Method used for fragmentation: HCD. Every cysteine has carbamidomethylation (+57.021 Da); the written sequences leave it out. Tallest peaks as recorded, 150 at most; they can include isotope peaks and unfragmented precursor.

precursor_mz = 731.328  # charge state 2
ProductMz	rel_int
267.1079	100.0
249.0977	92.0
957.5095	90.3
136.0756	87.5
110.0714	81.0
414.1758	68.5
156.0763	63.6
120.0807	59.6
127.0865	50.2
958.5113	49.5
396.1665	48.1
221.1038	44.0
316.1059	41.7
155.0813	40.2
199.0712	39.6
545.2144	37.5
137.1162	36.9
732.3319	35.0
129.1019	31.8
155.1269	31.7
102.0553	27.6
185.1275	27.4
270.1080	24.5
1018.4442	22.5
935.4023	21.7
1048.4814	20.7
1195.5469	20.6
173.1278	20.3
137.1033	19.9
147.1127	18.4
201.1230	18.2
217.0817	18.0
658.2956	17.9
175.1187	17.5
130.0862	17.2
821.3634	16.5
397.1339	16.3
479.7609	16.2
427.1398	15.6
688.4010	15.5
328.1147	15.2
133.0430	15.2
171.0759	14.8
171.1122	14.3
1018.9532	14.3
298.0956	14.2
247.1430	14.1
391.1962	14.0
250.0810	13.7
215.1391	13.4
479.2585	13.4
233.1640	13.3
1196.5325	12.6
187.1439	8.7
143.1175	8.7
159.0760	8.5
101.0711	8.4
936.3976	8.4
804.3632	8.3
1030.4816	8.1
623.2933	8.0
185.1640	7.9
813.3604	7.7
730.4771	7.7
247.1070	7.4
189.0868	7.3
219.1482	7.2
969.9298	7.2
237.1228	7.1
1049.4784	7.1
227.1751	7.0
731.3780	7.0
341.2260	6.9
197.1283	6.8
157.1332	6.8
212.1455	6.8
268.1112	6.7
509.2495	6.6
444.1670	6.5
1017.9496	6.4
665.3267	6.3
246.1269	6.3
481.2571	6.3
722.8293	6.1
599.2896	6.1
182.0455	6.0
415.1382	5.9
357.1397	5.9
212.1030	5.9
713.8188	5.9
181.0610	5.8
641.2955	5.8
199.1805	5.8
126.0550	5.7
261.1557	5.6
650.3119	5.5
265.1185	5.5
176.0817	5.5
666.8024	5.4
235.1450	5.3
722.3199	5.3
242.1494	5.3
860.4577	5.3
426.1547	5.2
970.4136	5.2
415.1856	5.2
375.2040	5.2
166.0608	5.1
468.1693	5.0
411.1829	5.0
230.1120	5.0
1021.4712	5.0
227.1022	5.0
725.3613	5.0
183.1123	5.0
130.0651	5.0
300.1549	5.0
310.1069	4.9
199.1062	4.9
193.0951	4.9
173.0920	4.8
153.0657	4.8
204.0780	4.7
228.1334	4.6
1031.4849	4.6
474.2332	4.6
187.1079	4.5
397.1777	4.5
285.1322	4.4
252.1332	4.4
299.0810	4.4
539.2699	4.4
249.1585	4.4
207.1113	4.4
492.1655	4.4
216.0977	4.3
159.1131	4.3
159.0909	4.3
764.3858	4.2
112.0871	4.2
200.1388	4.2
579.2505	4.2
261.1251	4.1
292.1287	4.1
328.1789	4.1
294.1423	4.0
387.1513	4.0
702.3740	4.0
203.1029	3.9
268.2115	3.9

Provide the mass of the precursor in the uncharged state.
1460.641 Da, which is the difference m/z − 1.00728 multiplied by 2.

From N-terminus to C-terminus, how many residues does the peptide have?
Residues: 11.

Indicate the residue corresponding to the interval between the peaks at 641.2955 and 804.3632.
Gap 163.0677: tyrosine (Y), residue mass 163.0633.

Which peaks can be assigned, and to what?
267.1079 b2, 249.0977 b2-H2O, 136.0756 imm(Y), 110.0714 imm(H), 414.1758 b3, 156.0763 y1, 120.0807 imm(F), 396.1665 b3-H2O, 316.1059 y2, 545.2144 y4, 102.0553 a1, 935.4023 y7, 1048.4814 y8, 1195.5469 y9, 658.2956 y5, 821.3634 y6, 427.1398 y3-NH3, 133.0430 imm(C(cam)), 298.0956 y2-H2O, 391.1962 int INY, 215.1391 int LT, 187.1439 int LT-CO, 101.0711 imm(Q), 936.3976 y7 13C, 804.3632 b6, 1030.4816 y8-H2O, 623.2933 b5-H2O, 1049.4784 y8 13C, 197.1283 int LT-H2O, 268.1112 b2 13C, 509.2495 b4-H2O, 444.1670 y3, 722.8293 parent-NH3++, 212.1030 int TQ-H2O, 641.2955 b5, 666.8024 y10++, 722.3199 parent-H2O++, 426.1547 y3-H2O, 375.2040 int FIN, 411.1829 y6++, 230.1120 int TQ, 228.1334 int IN, 1031.4849 y8-H2O 13C, 285.1322 int HF, 200.1388 int IN-CO

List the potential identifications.
EHFINYLTQCH
Match probability: 0.90
Other candidates: none close